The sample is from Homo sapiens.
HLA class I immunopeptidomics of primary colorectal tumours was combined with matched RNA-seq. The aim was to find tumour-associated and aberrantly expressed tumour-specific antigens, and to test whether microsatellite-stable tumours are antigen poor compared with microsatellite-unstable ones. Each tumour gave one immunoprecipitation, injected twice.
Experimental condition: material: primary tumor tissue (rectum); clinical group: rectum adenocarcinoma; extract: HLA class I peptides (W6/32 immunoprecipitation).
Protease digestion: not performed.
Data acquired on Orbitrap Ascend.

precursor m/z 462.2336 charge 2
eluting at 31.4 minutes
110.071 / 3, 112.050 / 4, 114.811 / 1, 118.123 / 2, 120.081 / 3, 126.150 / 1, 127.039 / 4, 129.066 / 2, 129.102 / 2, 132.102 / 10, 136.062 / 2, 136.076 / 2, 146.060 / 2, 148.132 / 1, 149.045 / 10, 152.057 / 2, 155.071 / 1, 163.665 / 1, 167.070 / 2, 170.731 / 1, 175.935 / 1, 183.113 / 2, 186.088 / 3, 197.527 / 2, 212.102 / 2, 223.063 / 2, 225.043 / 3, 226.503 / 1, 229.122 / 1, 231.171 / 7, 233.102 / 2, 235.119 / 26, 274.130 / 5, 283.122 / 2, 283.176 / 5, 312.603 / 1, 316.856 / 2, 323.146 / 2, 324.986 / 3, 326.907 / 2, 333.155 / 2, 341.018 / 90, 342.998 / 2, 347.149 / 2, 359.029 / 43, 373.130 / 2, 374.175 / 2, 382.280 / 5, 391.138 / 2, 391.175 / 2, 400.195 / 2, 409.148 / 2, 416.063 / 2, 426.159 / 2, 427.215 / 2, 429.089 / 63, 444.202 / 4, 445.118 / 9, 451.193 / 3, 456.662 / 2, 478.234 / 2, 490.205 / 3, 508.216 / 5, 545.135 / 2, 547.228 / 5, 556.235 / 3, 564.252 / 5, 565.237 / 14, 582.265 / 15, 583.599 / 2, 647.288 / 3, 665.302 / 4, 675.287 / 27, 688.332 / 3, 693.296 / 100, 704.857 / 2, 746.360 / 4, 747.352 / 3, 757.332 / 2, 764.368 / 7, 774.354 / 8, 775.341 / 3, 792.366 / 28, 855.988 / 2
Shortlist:
#1 HPSEGGQVL (99%)
Formula: C39H62N12O14
Calculated mass: 922.4508 Da
Intensity explained: 42%
Bond coverage: 6 of 8
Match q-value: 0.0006
Protein match: Phosphofurin acidic cluster sorting protein 2 (PACS2, Q86VP3)
Protein positions: 145-153
Interpreted peaks:
110.071 imm H
132.102 y1
231.171 y2
235.119 b2
283.122 b6^2
347.149 b7^2
451.193 b4
490.205 b5-18
508.216 b5
547.228 b6-18
556.235 PSEGGQ internal
565.237 b6
665.302 a7
675.287 b7-18
693.296 b7
764.368 a8
774.354 b8-18
775.341 b8-17
792.366 b8